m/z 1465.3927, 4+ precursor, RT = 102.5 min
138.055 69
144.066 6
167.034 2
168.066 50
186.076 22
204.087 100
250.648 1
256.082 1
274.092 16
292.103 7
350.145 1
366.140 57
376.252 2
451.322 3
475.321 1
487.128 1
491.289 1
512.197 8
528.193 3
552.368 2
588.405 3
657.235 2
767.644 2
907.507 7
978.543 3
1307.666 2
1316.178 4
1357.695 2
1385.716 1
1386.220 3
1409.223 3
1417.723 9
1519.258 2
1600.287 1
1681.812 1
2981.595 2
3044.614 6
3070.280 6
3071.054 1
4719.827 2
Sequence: [TMTpro]-AVISMLNETM[Oxidation]NEAPEETK[TMTpro] plus an N-glycan near 3227 Da; its composition is open
ID confidence: probable, 90%
Annotated peaks: {"138.06": "HexNAc fragment oxonium", "144.07": "HexNAc fragment oxonium", "168.07": "HexNAc-2H2O oxonium", "186.08": "HexNAc-H2O oxonium", "204.09": "HexNAc oxonium", "274.09": "NeuAc-H2O oxonium", "292.10": "NeuAc oxonium", "366.14": "HexHexNAc oxonium", "376.25": "b1", "451.32": "y1", "475.32": "b2", "512.20": "HexHexNAcFuc oxonium", "528.19": "Hex2HexNAc oxonium", "552.37": "y2", "588.41": "b3", "657.24": "HexHexNAcNeuAc oxonium", "907.51": "y5", "978.54": "y6", "1316.18": "Y0^2", "1417.72": "Y1^2", "1519.26": "Y2^2", "1600.29": "Y3^2"}

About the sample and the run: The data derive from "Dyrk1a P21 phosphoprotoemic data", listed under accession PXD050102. The biological material was derived from Mus musculus. Experimental condition: material: whole brain; time: postnatal day 21; extract: phosphopeptide immunoaffinity enrichment. Digestion of the proteins employed trypsin. Instrument: Orbitrap Fusion; fragmentation: HCD.